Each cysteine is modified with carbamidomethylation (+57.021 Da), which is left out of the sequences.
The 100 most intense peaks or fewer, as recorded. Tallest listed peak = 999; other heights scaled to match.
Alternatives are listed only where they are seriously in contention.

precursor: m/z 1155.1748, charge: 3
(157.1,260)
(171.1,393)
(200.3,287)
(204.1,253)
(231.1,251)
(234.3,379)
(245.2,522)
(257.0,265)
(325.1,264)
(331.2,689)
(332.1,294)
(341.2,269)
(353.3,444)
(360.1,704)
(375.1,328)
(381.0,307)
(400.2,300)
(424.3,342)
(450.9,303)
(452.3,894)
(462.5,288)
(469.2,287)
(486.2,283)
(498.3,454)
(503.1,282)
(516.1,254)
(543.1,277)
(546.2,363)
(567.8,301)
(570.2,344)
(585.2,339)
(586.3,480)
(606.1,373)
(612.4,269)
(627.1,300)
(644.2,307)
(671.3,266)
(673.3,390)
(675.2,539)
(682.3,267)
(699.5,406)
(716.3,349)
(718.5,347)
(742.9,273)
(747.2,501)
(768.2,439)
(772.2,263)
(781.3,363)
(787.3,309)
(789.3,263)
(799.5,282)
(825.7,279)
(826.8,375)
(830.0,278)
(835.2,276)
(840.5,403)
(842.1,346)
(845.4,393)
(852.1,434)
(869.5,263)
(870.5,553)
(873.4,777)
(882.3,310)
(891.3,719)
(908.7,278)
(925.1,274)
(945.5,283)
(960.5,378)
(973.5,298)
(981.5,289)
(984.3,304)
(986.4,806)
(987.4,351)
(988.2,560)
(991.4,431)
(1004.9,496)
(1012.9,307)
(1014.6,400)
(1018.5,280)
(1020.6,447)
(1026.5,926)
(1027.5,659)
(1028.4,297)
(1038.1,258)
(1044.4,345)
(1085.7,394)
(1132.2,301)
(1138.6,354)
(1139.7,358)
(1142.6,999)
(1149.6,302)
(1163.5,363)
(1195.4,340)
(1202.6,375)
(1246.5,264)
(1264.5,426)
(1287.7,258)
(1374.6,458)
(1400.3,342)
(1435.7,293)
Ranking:
1) LGTSSMSKVEEDGNVADEDDEIGVAQMASS[+79.9663]PSK [highly likely]
Chemical formula: C136H224N37O62PS2 | Calculated mass: 3462.4692 Da | Cleavages seen: 13 of 32 | From protein: Kelch repeat-containing protein 1 (KEL1, P38853) | Protein positions: 660-692 | Species: Saccharomyces cerevisiae | Measured neutral mass: 3462.503 Da | Order not fixed by the main ion series: L1-G2, T3-V9, E11-D12, G13-N14, V15-I22, A25-Q26, M27-A28, S32-K33
Peak labels:
171.1 b2
234.3 y2
331.2 y3
341.2 b4-H2O
400.2 y4-H3PO4
498.3 y4
543.1 y10++
585.2 y5
718.5 b14++
787.3 y7
891.3 b9
986.4 y9
987.4 y9 isotope
1020.6 b10
1044.4 y11-H3PO4
1085.7 y10
1142.6 y11
1246.5 b12-H2O
1264.5 b12
1435.7 b14

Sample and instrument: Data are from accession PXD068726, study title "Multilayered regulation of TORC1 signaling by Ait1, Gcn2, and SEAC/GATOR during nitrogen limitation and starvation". Source species: Saccharomyces cerevisiae. The proteins had been digested by trypsin. Instrument of acquisition: Orbitrap Fusion Lumos. MS2 resolution: low (0.5 m/z tolerance).